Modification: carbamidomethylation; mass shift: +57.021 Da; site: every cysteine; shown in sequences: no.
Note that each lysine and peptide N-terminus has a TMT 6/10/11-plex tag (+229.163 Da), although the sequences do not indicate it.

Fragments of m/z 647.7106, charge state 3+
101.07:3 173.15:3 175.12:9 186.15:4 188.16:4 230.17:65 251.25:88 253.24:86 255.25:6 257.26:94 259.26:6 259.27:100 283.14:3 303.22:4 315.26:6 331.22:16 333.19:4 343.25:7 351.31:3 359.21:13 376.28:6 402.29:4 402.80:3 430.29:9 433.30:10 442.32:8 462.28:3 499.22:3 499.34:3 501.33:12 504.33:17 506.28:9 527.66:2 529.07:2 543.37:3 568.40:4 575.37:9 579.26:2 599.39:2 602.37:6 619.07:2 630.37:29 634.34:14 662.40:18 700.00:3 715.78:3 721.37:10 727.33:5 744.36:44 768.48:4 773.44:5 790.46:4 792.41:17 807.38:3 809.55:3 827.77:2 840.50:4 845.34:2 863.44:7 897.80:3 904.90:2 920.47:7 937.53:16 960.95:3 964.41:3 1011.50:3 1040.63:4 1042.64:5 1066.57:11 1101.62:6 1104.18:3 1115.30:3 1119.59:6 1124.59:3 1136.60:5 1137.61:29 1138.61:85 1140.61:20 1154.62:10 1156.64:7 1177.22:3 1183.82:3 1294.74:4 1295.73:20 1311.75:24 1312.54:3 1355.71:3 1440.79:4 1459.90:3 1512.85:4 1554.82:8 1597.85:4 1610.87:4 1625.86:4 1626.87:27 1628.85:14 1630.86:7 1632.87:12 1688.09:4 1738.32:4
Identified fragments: 230.17 -> tag ion, 744.36 -> y7, 630.37 -> b4, 1311.75 -> y10, 331.22 -> b1, 501.33 -> b3, 430.29 -> b2, 175.12 -> y1, 1101.62 -> y8, 602.37 -> a4, 727.33 -> y7-NH3, 303.22 -> a1, 1440.79 -> y11, 1294.74 -> y10-NH3, 402.29 -> a2, 333.19 -> y3, 840.50 -> b6, 101.07 -> imm Q, 599.39 -> b7++
ID: TVAEPIKPGQESAR
Est. probability: 90%
Next best: none
Formula: C79[13C]8H147N21[15N]2O26
Calculated mass: 1940.1097 Da
Explained intensity: 21%
Backbone bonds with an ion: 8 of 13
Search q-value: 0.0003

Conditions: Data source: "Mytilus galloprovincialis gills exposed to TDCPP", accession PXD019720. The sample was prepared from Mytilus galloprovincialis. Recorded for this sample: run type: fraction series; material: gills; mixed conditions: control, solvent control (acetone) and TDCPP 10 µg/L at 7 and 28 days; extract: high pH reversed-phase peptide fraction; fraction: fraction 4. Digestion protease: trypsin. Tandem mass spectra were obtained on LTQ Orbitrap Elite.